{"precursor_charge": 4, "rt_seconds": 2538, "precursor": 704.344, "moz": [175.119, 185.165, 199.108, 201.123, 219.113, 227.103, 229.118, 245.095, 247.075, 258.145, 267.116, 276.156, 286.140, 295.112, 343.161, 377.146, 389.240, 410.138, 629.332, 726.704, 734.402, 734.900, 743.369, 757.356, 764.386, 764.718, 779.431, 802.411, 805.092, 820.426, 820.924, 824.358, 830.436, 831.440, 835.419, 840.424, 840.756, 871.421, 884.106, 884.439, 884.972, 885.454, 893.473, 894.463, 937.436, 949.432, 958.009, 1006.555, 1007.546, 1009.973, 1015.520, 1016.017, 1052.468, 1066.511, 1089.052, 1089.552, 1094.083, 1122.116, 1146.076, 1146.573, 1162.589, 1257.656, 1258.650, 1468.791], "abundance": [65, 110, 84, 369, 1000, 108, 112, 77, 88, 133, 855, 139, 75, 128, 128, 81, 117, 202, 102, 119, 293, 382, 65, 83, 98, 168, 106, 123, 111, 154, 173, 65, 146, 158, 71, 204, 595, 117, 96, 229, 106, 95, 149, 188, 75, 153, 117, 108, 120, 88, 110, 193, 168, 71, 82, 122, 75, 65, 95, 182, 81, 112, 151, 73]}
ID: YMDINFDFKGDPIGGHINNYLLEK with an M+1 precursor
Probability: 0.70
Other possibilities: YMDIN[+0.9840]FDFKGDPIGGHINNYLLEK (0.15); anything else (0.15)
A deamidated peptide is hard to tell from a heavier isotope of the unmodified one.
Source protein: Unconventional myosin-Id (MYO1D, O94832)
Protein's organism: Homo sapiens
What each peak is (top candidate): y(2) 276.156; y(3) 389.240; y(6) 779.431; y(7) 893.473; y(8) 1006.555; y(11) 1257.656; y(11)++ 629.332; y(13)++ 734.402; y(15)++ 820.426; y(17)++ 958.009; y(18)++ 1015.520; y(19)++ 1089.052; y(20)++ 1146.076; y(20)+++ 764.386; y(22)+++ 840.424; y(23)+++ 884.106; b(2) 295.112; b(3) 410.138; y(2)-H2O 258.145; a(2) 267.116; int DIN 343.161; int NFD 377.146; y(13)++ M+1 734.900; y(20)+++ M+1 764.718; y(15)++ M+1 820.924; y(22)+++ M+1 840.756; y(23)+++ M+1 884.439; y(18)++ M+1 1016.017; y(19)++ M+1 1089.552; y(20)++ M+1 1146.573; y(11) M+1 1258.650

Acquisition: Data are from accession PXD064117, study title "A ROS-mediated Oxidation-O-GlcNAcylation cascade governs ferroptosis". The analysed material came from Homo sapiens. Experimental condition: material: gel band of OGT protein; extract: SDS-PAGE in-gel trypsin digest. Proteins were subjected to digestion with trypsin. MS2 spectra: HCD, acquired on Orbitrap Fusion Lumos.